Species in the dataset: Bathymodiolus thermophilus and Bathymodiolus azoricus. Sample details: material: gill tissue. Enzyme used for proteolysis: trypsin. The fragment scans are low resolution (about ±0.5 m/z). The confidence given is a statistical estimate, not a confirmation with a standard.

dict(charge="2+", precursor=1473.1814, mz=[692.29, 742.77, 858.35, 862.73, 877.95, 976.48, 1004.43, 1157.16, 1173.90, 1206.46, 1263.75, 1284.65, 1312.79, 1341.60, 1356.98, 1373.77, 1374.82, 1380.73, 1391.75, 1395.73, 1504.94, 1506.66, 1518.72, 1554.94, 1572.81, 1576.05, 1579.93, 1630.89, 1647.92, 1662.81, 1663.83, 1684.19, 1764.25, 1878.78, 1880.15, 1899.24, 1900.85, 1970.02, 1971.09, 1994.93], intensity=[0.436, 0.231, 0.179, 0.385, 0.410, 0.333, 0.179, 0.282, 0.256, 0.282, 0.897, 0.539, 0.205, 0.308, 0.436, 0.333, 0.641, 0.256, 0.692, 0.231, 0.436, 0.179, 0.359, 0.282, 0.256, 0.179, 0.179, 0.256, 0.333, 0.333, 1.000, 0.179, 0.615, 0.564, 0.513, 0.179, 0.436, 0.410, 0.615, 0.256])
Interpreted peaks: {"976.48": "y10", "1263.75": "y13", "1391.75": "y14", "1504.94": "y15", "1554.94": "b15", "1576.05": "y16", "1662.81": "y17", "1764.25": "y18", "1878.78": "y19", "1899.24": "b18", "1970.02": "b19", "1971.09": "b19+i"}
Rank 1: ISYIDTTTGDDTSAIQDTAGNDAASISNK, 0.90
Mods: none
Chemical formula: C120H193N33O53
Intensity explained: 37%
Bond coverage: 9 of 28
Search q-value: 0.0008
Observed mass: 2944.348 Da